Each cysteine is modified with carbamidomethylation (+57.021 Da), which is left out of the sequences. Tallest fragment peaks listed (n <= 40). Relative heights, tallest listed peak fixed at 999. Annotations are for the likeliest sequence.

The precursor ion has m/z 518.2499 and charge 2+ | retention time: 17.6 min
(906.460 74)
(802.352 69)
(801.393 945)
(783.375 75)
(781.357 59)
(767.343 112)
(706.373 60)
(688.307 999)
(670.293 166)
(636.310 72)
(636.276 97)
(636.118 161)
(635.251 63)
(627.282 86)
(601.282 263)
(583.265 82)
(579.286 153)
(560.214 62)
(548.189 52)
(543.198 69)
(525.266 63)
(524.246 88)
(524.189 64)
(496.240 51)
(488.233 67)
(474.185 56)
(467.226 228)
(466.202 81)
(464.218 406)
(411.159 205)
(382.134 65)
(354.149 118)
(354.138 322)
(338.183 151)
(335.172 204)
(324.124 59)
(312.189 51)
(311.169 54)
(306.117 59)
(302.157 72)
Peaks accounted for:
m/z 335.172: y3 +GMK
m/z 464.218: y4 +E
m/z 601.282: y5 +H
m/z 688.307: y6 +S
m/z 801.393: y7 +L
m/z 583.265: y5-H2O
m/z 670.293: y6-H2O
m/z 783.375: y7-H2O
m/z 338.183: internal-LSH
m/z 467.226: internal-LSHE
Best candidate: SFLSHEGMK
Confidence: firm
Other possibilities: none
Molecular formula: C45H70N12O14S | Explained intensity: 57% | Bonds covered: 5 of 8 | Measured neutral mass: 1034.485 Da

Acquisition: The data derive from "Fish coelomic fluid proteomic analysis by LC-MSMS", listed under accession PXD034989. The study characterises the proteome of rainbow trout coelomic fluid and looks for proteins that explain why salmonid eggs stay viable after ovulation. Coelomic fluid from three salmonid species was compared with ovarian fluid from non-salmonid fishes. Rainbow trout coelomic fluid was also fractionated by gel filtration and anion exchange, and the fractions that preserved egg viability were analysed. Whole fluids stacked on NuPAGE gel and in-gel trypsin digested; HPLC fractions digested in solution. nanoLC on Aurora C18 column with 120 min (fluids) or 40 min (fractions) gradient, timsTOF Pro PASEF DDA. Proteolysis was carried out with trypsin. Measured on timsTOF Pro.